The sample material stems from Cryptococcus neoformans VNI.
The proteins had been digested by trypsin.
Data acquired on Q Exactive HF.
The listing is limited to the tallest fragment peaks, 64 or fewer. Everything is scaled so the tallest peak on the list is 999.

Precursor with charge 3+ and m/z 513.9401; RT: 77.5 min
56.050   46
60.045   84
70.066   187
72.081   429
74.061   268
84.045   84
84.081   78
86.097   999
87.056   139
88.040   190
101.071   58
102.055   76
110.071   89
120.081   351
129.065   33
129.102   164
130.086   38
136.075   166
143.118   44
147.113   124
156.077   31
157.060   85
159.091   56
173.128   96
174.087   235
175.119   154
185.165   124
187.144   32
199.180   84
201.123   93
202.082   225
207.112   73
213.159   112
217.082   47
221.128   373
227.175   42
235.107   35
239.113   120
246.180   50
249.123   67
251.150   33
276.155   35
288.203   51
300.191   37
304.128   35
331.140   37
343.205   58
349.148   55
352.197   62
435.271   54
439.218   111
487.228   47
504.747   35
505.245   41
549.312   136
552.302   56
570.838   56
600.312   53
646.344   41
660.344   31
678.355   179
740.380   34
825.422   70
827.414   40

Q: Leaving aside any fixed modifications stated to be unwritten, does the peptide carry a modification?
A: No, nothing to report.

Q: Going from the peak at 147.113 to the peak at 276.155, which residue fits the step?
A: The residue mass of glutamate (E) is 129.043, which matches the gap of 129.042.

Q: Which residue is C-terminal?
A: K, that is, lysine.

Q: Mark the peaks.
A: Imm-S at 60.045; y1++ at 74.061; Imm-E-H2O at 84.045; Imm-K-NH3 at 84.081; Imm-L/I at 86.097; Imm-E at 102.055; Imm-H at 110.071; Imm-F at 120.081; y1-H2O at 129.102; y1-NH3 at 130.086; Imm-Y at 136.075; y1 at 147.113; internal-LS-CO at 173.128; internal-LL-CO at 199.180; internal-LS at 201.123; a2 at 221.128; internal-LL at 227.175; internal-TH at 239.113; b2 at 249.123; internal-HL at 251.150; y2 at 276.155; internal-THL at 352.197; y3 at 439.218; b4 at 487.228; y4 at 552.302; b5 at 600.312; y11++ at 646.344; y6 at 740.380; y7 at 827.414

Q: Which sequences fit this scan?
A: TFTHLLSSTLYEK - secure, 99%
Probable second peptide in the scan: NSFENFLR [z=2] - y1 at 175.119; b2 at 202.082; y2 at 288.203; b3 at 349.148; y3 at 435.271; y4 at 549.312; y5 at 678.355; y6 at 825.422